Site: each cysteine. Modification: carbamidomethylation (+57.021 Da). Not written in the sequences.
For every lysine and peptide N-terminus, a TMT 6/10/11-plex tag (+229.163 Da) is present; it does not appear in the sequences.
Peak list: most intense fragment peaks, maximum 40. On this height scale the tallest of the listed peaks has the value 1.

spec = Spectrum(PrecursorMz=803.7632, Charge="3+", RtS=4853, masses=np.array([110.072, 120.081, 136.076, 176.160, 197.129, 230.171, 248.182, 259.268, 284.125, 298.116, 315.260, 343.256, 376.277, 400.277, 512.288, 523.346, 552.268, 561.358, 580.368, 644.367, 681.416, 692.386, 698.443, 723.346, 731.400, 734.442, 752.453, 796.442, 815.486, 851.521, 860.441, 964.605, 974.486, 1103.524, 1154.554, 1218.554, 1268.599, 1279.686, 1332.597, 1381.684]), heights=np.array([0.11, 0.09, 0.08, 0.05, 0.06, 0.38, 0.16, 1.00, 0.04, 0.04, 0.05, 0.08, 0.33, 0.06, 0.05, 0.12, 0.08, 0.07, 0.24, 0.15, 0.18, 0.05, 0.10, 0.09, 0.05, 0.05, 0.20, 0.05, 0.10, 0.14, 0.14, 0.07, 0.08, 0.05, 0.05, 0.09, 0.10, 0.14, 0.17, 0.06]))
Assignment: IGPM[+15.9949]SENEDNILVATGFK
Conf.: 99%
Other contenders: n/a
Mass error: +0.6 ppm | Backbone bonds with an ion: 16 of 17 | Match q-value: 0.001 | Protein match: Putative Rieske 2Fe-2S iron-sulfur protein YhfW (yhfW, O07622) | Position in protein: 345-362 | Protein's organism: Bacillus subtilis | Precursor neutral mass: 2408.268 Da | Peptide ends: one end was not made by the enzyme | Order taken from the database: P3-M4
Marked peaks: 376.277 = y1, 523.346 = y2, 580.368 = y3, 681.416 = y4, 752.453 = y5, 851.521 = y6, 964.605 = y7, 343.256 = b1, 400.277 = b2, 644.367 = b4, 731.400 = b5, 860.441 = b6, 974.486 = b7, 1103.524 = b8, 1218.554 = b9, 1332.597 = b10, 734.442 = y5-H2O, 796.442 = b6-CH4SO, 1154.554 = b9-CH4SO, 1268.599 = b10-CH4SO, 1381.684 = b11-CH4SO, 315.260 = a1, 120.081 = immonium F, 230.171 = intact tag

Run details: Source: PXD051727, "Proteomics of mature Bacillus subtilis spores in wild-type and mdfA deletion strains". The sample was sourced from Bacillus subtilis PY79. The sample: strain: PY79; material: mature spores; extract: high pH reversed-phase peptide fraction; fraction: 4. The sample was digested using trypsin. Spectra from Orbitrap Fusion.